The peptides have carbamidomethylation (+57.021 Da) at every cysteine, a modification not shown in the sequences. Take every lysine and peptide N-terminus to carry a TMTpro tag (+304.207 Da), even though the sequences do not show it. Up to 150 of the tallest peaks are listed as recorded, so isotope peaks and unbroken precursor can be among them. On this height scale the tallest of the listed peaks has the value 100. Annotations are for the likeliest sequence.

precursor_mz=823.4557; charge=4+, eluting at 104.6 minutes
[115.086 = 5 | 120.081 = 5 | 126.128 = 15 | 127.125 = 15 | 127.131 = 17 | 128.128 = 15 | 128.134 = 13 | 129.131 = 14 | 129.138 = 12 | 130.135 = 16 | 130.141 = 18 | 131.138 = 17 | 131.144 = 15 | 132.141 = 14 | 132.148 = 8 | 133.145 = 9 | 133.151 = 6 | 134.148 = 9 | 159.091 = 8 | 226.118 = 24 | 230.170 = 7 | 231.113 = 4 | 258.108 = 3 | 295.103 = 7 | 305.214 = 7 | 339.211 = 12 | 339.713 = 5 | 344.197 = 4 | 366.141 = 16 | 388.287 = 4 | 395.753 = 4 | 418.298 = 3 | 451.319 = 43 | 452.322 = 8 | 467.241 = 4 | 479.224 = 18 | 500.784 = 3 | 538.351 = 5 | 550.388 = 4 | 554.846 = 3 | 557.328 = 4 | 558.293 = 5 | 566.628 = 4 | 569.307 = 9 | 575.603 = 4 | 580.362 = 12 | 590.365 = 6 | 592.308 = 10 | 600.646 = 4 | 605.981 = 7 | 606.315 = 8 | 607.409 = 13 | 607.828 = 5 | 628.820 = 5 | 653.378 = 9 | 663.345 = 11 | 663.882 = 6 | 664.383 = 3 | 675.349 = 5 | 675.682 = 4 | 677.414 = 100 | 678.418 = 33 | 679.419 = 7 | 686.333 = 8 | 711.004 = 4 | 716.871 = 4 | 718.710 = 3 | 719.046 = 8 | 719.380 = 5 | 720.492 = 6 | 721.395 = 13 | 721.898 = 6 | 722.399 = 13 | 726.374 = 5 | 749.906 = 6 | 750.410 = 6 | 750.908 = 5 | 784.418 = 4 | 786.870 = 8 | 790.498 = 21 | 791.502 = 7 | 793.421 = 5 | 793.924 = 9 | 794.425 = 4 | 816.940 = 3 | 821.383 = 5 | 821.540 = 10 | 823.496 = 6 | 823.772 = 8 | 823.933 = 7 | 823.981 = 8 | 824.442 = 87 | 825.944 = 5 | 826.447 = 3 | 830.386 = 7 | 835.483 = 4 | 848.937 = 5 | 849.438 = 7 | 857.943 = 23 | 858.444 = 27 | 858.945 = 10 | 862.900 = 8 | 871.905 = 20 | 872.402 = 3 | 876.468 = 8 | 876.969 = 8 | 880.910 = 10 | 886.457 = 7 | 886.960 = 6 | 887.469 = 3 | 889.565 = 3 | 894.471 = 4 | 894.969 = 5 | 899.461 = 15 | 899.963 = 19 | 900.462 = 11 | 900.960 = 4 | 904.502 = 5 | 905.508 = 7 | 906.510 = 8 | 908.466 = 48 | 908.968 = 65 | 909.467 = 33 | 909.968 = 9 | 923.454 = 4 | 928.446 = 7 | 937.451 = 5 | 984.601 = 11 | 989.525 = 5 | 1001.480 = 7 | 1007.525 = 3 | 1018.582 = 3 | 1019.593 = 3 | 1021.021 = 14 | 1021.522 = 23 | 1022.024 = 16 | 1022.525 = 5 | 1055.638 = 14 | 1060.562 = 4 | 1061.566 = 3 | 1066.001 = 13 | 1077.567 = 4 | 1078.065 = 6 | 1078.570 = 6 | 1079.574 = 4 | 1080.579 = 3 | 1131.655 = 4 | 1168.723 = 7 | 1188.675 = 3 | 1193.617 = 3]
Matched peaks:
  451.319 y1 +K
  580.362 y2 +E
  677.414 y3 +P
  339.211 y3(2+)
  790.498 y4 +L
  395.753 y4(2+)
  889.565 y5 +V
  554.846 b4(2+)
  590.365 b5(2+) +A
  663.882 b6(2+) +M[+15.9949]
  721.395 b7(2+) +D
  749.906 b8(2+) +G
  793.421 b9(2+) +S
  857.943 b10(2+) +E
  908.466 b11(2+) +T
  1021.021 b13(2+) +PQ
  1077.567 b14(2+) +L
  784.418 b9-18(2+)
  848.937 b10-18(2+)
  899.461 b11-18(2+)
  120.081 F immonium
  305.214 tag ion
  126.128 tag reporter
  127.125 tag reporter
  127.131 tag reporter
  128.128 tag reporter
  128.134 tag reporter
  129.131 tag reporter
  129.138 tag reporter
  130.135 tag reporter
  130.141 tag reporter
  131.138 tag reporter
  131.144 tag reporter
  132.141 tag reporter
  132.148 tag reporter
  133.145 tag reporter
  133.151 tag reporter
  134.148 tag reporter
  339.713 y3(2+) isotope
  452.322 y1 isotope
  664.383 b6(2+) isotope
  678.418 y3 isotope
  679.419 y3 2nd isotope
  721.898 b7(2+) isotope
  750.410 b8(2+) isotope
  750.908 b8(2+) 2nd isotope
  791.502 y4 isotope
  793.924 b9(2+) isotope
  794.425 b9(2+) 2nd isotope
  849.438 b10-18(2+) isotope
  858.444 b10(2+) isotope
  858.945 b10(2+) 2nd isotope
  899.963 b11-18(2+) isotope
  900.462 b11-18(2+) 2nd isotope
  900.960 b11-18(2+) 3rd isotope
  908.968 b11(2+) isotope
  909.467 b11(2+) 2nd isotope
  909.968 b11(2+) 3rd isotope
  1021.522 b13(2+) isotope
  1022.024 b13(2+) 2nd isotope
  1022.525 b13(2+) 3rd isotope
  1078.065 b14(2+) isotope
  1078.570 b14(2+) 2nd isotope
Best match: KIEEAM[+15.9949]DGSETPQLFTVLPEK [0.99]
Calculated mass: 3289.7937 Da; Error: -0.0 ppm; Matched intensity: 58%; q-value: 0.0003; From protein: Splicing factor 3B subunit 2 (SF3B2, Q13435); Neutral mass: 3289.794 Da; Order not shown by the fragments: K1-E4, P12-Q13, F15-T16

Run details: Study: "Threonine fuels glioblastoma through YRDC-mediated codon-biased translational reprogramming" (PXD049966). organism=Homo sapiens. Proteolysis: trypsin. The spectra come from Orbitrap Fusion Lumos, and fragmentation was by HCD.